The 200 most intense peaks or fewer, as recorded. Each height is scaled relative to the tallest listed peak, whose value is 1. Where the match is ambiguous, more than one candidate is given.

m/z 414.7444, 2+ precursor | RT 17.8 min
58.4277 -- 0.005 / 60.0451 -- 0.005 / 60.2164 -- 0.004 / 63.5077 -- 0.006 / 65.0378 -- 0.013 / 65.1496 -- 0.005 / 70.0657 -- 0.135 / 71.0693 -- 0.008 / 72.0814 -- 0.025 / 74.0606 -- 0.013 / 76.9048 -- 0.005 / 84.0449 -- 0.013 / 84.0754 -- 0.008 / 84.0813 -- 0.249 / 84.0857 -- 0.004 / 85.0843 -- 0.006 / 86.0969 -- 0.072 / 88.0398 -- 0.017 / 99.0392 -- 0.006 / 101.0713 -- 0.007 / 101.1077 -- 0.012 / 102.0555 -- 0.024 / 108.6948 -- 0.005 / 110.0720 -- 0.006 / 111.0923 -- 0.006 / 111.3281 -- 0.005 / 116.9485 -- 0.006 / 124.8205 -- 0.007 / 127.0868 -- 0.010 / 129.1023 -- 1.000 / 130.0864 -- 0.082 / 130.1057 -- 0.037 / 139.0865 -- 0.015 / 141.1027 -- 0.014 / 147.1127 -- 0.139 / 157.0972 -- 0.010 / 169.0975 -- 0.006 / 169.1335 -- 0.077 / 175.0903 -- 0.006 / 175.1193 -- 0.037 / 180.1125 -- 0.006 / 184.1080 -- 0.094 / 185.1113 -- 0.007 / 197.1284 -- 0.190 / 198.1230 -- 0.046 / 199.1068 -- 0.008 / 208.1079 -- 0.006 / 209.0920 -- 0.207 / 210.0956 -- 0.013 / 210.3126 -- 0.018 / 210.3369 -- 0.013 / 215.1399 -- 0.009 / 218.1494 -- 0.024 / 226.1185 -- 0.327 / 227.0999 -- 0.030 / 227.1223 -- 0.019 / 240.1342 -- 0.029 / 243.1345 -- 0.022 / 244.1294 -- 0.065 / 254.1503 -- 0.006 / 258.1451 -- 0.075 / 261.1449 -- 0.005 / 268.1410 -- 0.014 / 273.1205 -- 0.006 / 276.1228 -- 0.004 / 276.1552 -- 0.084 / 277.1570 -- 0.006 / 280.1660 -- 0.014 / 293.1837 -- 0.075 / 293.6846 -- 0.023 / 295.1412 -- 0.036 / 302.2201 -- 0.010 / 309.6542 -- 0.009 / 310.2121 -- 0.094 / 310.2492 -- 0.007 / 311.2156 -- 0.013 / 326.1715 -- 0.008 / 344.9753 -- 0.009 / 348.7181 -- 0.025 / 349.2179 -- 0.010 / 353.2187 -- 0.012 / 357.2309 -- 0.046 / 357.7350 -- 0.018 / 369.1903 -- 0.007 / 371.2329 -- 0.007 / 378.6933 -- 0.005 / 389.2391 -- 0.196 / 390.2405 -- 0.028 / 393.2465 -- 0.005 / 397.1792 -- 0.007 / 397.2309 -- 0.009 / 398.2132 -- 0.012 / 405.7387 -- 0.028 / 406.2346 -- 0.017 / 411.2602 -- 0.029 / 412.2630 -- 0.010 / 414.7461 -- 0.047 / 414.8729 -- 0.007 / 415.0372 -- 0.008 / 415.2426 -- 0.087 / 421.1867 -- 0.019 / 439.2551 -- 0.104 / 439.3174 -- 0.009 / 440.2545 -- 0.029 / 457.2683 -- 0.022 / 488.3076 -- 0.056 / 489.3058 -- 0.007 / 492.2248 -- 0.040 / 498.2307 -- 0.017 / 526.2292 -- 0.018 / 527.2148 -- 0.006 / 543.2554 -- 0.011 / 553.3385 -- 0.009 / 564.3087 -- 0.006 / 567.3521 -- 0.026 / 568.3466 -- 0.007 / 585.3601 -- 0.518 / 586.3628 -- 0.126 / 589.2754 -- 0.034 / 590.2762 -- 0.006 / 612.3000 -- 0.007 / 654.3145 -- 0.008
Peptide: DKPVLEK
Estimated confidence: 99%
Modifications: none; Elemental formula: C37H65N9O12; Precursor error: -1.2 ppm; Intensity explained: 77%; Cleavages seen: 6 of 6; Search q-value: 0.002; Neutral mass: 827.474 Da; Cleavage: one end was not made by the enzyme; Order taken from the database: none
Peaks accounted for: 147.1127 y(1) +K, 276.1552 y(2) +E, 389.2391 y(3) +L, 488.3076 y(4) +V, 585.3601 y(5) +P, 293.1837 y(5)^2+, 357.2309 y(6)^2+ +K, 244.1294 b(2) +DK, 553.3385 b(5) +PVL, 129.1023 y(1)-18, 130.0864 y(1)-17, 258.1451 y(2)-18, 371.2329 y(3)-18, 567.3521 y(5)-18, 348.7181 y(6)-17^2+, 226.1185 b(2)-18, 227.0999 b(2)-17, 88.0398 a(1), 405.7387 p-18^2+, 406.2346 p-17^2+, 414.7461 p^2+, 169.1335 int PV-28, 197.1284 int PV, 215.1399 int LE-28, 243.1345 int LE, 310.2121 int PVL, 439.2551 int PVLE, 70.0657 Imm-P, 72.0814 Imm-V, 84.0449 Imm-E-18, 84.0813 Imm-K-17, 86.0969 Imm-L/I, 101.1077 Imm-K, 102.0555 Imm-E, 71.0693 Imm-P isotope, 85.0843 Imm-K-17 isotope, 130.1057 y(1)-18 isotope, 227.1223 b(2)-18 isotope, 277.1570 y(2) isotope, 293.6846 y(5)^2+ isotope, 311.2156 int PVL isotope, 349.2179 y(6)-17^2+ isotope, 357.7350 y(6)^2+ isotope, 390.2405 y(3) isotope, 440.2545 int PVLE isotope, 586.3628 y(5) isotope

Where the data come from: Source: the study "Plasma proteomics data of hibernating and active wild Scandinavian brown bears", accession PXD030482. Organism: Ursus arctos arctos. The sample: material: blood plasma (EDTA); extract: 50K MWCO filter permeate. Protease for the digest: trypsin. Instrument and fragmentation method: Q Exactive HF, HCD.